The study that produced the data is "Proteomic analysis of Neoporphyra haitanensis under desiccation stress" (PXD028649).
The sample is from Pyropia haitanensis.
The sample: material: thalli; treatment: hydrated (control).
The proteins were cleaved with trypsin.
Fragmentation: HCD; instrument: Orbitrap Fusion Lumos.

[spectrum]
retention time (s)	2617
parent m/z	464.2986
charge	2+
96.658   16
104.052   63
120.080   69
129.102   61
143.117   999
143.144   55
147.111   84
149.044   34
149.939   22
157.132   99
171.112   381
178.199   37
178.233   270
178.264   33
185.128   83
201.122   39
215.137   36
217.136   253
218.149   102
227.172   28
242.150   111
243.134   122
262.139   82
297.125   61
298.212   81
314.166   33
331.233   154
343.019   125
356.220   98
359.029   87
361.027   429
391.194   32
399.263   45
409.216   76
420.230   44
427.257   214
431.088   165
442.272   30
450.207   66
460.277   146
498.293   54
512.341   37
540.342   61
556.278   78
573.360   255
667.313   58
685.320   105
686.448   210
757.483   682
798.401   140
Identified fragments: y1 = 147.111 | y2 = 218.149 | y3 = 331.233 | y4 = 460.277 | y5 = 573.360 | y6 = 686.448 | y7 = 757.483 | b2 = 171.112 | b3 = 242.150 | y1-H2O = 129.102 | y2-NH3 = 201.122 | y4-H2O = 442.272 | a2 = 143.117 | internal AL-CO = 157.132 | internal AL = 185.128 | internal LE-CO = 215.137 | internal LE = 243.134 | internal ALL = 298.212 | internal LLE = 356.220 | internal ALLE = 427.257
Proposed peptides: {"AVALLELAK": 0.99}
Mods: none | Elemental formula: C43H78N10O12 | Calculated monoisotopic mass: 926.5801 Da | Matched intensity: 60% | Backbone bonds with an ion: 7 of 8 | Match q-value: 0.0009 | From protein: ATP synthase subunit delta, chloroplastic (atpD, M9PRZ7) | Protein positions: 15-23 | Order not fixed by the main ion series: A1-V2